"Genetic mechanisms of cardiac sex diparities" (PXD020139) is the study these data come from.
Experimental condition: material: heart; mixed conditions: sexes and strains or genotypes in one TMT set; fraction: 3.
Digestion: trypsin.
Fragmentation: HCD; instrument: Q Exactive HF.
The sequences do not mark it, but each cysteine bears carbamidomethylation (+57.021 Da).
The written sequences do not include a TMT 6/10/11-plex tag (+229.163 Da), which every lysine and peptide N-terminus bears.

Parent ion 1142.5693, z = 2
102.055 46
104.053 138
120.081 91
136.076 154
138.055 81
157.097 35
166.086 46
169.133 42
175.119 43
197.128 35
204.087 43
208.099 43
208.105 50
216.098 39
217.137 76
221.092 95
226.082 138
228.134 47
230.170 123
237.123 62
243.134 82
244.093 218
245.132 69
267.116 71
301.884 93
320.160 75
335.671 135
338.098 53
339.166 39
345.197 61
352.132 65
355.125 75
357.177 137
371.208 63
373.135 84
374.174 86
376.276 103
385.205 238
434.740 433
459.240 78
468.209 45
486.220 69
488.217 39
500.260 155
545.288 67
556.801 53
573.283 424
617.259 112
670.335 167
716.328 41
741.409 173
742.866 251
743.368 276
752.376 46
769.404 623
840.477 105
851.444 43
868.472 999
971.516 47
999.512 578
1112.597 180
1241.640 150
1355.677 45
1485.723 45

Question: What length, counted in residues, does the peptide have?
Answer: Its length is 18 residues.

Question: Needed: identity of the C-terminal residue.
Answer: Residue: phenylalanine (F).

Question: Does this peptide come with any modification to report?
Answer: No, nothing to report.

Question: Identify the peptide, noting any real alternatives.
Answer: DNNPVVMLENELMYGVAF
Est. probability: 99%
Lower-ranked matches: none in contention

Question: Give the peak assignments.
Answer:
868.47  b6
769.40  b5
999.51  b7
573.28  b3
244.09  internal EN
1112.60  b8
741.41  a5
670.34  b4
136.08  Y immonium
1241.64  b9
104.05  M immonium
226.08  internal EN-H2O
357.18  internal LEN
230.17  tag ion
840.48  a6
221.09  internal YG
120.08  F immonium
374.17  internal MLE
373.14  internal ENE
243.13  internal LE
459.24  b2
217.14  internal ML-CO
355.13  internal ENE-H2O
320.16  internal YGV
486.22  internal LENE
245.13  internal ML
545.29  a3
352.13  internal MYG
237.12  y2
345.20  b1
971.52  a7
228.13  internal GVA
102.06  E immonium
752.38  b5-NH3
166.09  y1
1355.68  b10
851.44  b6-NH3
169.13  internal PV-CO
216.10  internal EN-CO
339.17  internal LEN-H2O
488.22  internal MLEN
197.13  internal PV
157.10  internal GV

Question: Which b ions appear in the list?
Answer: b1, b2, b3, b4, b5, b6, b7, b8, b9 and b10.

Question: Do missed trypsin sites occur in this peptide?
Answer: No missed cleavages.